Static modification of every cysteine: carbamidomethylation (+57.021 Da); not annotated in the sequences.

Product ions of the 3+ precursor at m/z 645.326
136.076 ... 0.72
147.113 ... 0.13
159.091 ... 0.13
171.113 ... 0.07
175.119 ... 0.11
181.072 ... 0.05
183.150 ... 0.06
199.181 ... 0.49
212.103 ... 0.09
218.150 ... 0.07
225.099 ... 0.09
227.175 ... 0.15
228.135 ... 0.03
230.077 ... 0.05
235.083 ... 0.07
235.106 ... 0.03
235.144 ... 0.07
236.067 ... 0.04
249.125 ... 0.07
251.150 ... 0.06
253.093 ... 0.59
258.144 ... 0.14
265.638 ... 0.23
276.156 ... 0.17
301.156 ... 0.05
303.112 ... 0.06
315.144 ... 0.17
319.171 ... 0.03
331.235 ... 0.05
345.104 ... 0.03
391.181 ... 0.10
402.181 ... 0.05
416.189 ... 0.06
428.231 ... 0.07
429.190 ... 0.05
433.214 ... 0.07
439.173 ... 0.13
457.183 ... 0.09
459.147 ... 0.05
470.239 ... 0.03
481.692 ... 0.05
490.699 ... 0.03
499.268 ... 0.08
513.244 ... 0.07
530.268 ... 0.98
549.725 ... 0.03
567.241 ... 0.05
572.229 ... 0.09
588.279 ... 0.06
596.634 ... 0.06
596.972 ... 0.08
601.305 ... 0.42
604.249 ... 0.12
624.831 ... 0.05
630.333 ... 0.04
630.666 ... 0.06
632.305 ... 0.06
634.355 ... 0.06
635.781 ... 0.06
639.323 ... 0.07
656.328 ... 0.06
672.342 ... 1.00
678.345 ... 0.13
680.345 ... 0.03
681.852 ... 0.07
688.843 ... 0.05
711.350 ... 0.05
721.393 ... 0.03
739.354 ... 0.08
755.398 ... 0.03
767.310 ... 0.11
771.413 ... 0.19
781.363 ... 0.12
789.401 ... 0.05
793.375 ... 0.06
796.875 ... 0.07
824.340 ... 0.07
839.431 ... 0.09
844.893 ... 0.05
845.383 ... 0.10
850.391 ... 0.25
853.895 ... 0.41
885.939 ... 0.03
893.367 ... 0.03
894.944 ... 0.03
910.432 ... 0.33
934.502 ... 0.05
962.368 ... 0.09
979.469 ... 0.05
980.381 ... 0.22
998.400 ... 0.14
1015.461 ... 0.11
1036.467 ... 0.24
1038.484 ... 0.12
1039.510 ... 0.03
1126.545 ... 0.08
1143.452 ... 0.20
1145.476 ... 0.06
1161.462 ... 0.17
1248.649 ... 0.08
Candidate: ILNDDNPLKEYNIDEK selected as M+1, 0.90
Modified residues: none
Elemental formula: C84H133N21O31
Calculated mass: 1931.9476 Da
Cleavages seen: 9 of 15
Peaks accounted for:
ion	m/z
imm(Y)	136.076
a2+	199.181
y14++	853.895
y2+	276.156
b2+	227.175
y2-H2O+	258.144
y1+	147.113
y6+	781.363
y14-NH3++	845.383
y3+	391.181
y12++	739.354
y10+	1248.649
y13++	796.875
y11++	681.852
precursor-NH3+++	639.323
int NDDN	459.147
y10++	624.831
y14-H2O++	844.893
int NDD	345.104

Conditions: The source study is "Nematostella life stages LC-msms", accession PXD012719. Derived from Nematostella vectensis. Enzymatic digestion was performed using trypsin. Acquisition details: instrument Q Exactive, fragmentation HCD.